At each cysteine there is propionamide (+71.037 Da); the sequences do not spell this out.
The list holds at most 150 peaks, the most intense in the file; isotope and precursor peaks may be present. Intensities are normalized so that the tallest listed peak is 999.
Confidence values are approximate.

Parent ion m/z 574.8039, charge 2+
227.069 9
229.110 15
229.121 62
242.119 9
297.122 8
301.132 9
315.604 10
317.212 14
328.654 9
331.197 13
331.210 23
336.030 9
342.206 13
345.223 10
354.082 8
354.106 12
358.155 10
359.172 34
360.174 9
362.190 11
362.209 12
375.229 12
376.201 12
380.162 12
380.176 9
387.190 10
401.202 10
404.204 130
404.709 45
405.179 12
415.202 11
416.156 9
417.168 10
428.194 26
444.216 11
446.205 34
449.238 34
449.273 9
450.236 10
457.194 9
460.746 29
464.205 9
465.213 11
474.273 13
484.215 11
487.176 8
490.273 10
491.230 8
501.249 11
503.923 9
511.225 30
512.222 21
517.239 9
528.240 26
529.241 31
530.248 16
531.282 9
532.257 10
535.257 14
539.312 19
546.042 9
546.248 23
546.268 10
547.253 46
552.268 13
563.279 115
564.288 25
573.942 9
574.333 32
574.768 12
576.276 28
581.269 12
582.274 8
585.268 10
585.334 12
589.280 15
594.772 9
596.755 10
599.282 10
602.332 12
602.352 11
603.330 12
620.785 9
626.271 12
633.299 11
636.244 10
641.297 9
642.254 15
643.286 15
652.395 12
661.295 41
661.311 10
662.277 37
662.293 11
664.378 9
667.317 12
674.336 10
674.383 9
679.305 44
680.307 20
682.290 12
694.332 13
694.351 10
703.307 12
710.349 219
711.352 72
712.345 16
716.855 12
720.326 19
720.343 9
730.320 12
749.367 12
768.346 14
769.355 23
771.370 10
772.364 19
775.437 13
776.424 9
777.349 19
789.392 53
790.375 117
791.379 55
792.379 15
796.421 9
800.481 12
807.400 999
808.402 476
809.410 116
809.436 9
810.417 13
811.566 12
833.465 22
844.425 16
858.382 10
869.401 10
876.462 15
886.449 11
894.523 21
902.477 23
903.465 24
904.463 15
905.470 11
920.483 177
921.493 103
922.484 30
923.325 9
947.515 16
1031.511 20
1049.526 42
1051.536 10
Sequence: VEIPFNSTNK (99%)
Precursor mass error: +5.1 ppm
Cleavages seen: 7 of 9
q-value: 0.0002
Protein: Sodium/potassium-transporting ATPase subunit alpha-1 (ATP1A1, P05023)
Protein's organism: Homo sapiens
Measured neutral mass: 1147.593 Da
Residues whose order the peaks leave open: T8-K10
Fragment ions:
m/z 229.121: b2
m/z 342.206: b3
m/z 359.172: int(PFN)
m/z 360.174: int(PFN) isotope
m/z 362.209: y3
m/z 404.204: y7++
m/z 404.709: y7++ isotope
m/z 446.205: int(PFNS)
m/z 449.238: y4
m/z 460.746: y8++
m/z 546.248: y5-NH3
m/z 547.253: int(PFNST)
m/z 563.279: y5
m/z 661.295: int(PFNSTN)
m/z 662.293: int(PFNSTN) isotope
m/z 710.349: y6
m/z 711.352: y6 isotope
m/z 789.392: y7-H2O
m/z 790.375: y7-NH3
m/z 791.379: y7-NH3 isotope
m/z 792.379: y7-NH3 2nd isotope
m/z 807.400: y7
m/z 808.402: y7 isotope
m/z 809.410: y7 2nd isotope
m/z 810.417: y7 3rd isotope
m/z 902.477: y8-H2O
m/z 903.465: y8-NH3
m/z 904.463: y8-NH3 isotope
m/z 905.470: y8-NH3 2nd isotope
m/z 920.483: y8
m/z 921.493: y8 isotope
m/z 1031.511: y9-H2O
m/z 1049.526: y9

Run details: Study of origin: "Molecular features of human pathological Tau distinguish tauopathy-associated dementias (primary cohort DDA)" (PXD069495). This one is from Homo sapiens. The peptides come from proteins digested with trypsin. The peptides were measured on timsTOF Pro.